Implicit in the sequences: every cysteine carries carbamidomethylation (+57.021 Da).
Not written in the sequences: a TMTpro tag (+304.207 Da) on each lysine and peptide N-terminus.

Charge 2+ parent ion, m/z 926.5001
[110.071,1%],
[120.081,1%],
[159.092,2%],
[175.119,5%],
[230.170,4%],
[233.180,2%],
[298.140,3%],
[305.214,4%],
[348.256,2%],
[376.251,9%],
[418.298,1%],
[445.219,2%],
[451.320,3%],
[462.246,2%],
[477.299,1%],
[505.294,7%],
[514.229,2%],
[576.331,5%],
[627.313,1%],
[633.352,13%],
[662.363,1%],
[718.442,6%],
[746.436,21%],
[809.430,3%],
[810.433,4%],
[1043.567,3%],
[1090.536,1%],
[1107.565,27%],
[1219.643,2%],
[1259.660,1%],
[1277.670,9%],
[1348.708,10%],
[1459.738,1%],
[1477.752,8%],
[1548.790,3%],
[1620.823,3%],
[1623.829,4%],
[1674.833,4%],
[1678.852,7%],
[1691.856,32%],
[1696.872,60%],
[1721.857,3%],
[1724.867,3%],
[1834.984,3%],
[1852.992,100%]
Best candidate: AEAGIPAEFSIWTR
Assignment confidence: 0.99
Modifications: only the fixed ones | Monoisotopic mass: 1850.9851 Da | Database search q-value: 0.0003 | Protein: Filamin-B isoform X1 (FLNB, A0A9F2NB81) | Protein positions: 2239-2252 | Species: Python bivittatus | Precursor neutral mass: 1850.986 Da | Order taken from the database: P6-E8, W12-T13
What each peak is:
- F immonium, 120.081
- W immonium, 159.092
- y1, 175.119
- PAE internal, 298.140
- intact tag, 305.214
- a1, 348.256
- b1, 376.251
- y3-NH3, 445.219
- y3, 462.246
- a2, 477.299
- b2, 505.294
- b3, 576.331
- b4, 633.352
- y5, 662.363
- a5, 718.442
- b5, 746.436
- y6, 809.430
- b8, 1043.567
- y10, 1219.643
- b10-H2O, 1259.660
- b10, 1277.670

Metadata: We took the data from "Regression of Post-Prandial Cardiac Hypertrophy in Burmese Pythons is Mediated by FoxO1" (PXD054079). Species of origin: Python bivittatus. Sample details: material: heart ventricle tissue; mixed: pooled feeding timepoints (TMT multiplex). Digestion protease: trypsin. The spectra were recorded on Q Exactive HF-X. Fragment peaks have been charge-reduced to 1+ wherever their charge could be determined.